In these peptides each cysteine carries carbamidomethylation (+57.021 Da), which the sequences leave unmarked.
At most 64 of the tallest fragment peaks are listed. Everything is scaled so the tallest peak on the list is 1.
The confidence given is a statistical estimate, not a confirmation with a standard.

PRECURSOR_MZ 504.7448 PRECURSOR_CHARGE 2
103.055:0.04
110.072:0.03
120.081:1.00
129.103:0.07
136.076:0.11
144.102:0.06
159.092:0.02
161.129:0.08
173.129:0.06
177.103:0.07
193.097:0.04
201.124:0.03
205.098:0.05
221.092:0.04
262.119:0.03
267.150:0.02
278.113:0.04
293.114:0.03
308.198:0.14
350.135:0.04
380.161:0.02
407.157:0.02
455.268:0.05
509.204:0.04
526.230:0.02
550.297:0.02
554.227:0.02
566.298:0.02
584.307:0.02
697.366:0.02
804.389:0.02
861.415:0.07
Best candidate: no reliable match
Measured neutral mass: 1007.475 Da

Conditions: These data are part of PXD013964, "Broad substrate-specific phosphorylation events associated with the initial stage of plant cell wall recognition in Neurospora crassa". Sample: Neurospora crassa. The proteins underwent trypsin digestion. Spectrometer: Q Exactive.